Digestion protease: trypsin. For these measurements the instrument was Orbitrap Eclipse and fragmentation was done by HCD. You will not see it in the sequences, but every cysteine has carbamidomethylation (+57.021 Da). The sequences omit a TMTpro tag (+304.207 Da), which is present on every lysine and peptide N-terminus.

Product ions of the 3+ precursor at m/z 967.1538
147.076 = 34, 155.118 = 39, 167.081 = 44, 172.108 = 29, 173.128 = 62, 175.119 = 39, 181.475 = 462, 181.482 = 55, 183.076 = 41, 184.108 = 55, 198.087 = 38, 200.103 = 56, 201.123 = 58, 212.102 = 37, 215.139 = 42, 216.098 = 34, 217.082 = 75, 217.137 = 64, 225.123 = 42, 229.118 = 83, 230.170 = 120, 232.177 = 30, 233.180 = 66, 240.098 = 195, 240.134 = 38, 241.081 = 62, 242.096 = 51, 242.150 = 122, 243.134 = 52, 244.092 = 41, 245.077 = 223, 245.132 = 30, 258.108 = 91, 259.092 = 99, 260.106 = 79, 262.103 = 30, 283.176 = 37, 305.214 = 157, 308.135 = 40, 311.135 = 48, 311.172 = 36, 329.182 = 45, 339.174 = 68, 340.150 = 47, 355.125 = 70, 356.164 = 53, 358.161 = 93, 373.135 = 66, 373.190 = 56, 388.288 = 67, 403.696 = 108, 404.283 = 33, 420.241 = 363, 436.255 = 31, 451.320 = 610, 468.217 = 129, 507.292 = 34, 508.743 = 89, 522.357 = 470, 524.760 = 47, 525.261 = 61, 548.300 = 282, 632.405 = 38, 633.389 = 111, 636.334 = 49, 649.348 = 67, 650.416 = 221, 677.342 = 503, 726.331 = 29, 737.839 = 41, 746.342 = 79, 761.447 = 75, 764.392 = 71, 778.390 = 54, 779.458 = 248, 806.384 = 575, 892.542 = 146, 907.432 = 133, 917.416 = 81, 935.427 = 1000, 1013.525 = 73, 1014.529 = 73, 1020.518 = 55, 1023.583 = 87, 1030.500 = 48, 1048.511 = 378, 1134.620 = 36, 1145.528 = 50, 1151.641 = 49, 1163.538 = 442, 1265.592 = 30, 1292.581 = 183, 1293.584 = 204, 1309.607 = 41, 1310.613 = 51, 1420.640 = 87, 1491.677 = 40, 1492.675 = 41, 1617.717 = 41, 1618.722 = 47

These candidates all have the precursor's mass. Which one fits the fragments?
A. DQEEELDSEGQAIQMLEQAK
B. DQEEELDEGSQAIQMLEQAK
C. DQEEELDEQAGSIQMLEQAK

Select C (DQEEELDEQAGSIQMLEQAK).

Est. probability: 99%
Matched peaks:
ion	m/z
b5	935.427
y1	451.320
b4	806.384
b3	677.342
y2	522.357
b7	1163.538
b6	1048.511
b1	420.241
b2	548.300
y4	779.458
DE internal	245.077
y3	650.416
b8+i	1293.584
QE-H2O internal	240.098
b8	1292.581
intact tag	305.214
y5	892.542
a5	907.432
IQ internal	242.150
y3-NH3	633.389
EE internal	259.092
ELD internal	358.161
QE internal	258.108
y6	1023.583
b9	1420.640
LD internal	229.118
b5-H2O	917.416
QM internal	260.106
DE-CO internal	217.082
y4-H2O	761.447
DEQ-H2O internal	355.125
a3	649.348
DEQ internal	373.135
ML-CO internal	217.137
SI-CO internal	173.128
EE-H2O internal	241.081
SI internal	201.123
QA internal	200.103
IQM internal	373.190
a6	1020.518
a4	778.390
EL internal	243.134
b7-H2O	1145.528
y7	1151.641
b6-H2O	1030.500
ELD-H2O internal	340.150
b12-H2O+i	1618.722
SIQ internal	329.182
EL-H2O internal	225.123
EL-CO internal	215.139
b12-H2O	1617.717
b10+i	1492.675
b10	1491.677
AGS-H2O internal	198.087
y3-H2O	632.405
y7-NH3	1134.620
SIQ-H2O internal	311.172
AGS internal	216.098
ML internal	245.132
QA-CO internal	172.108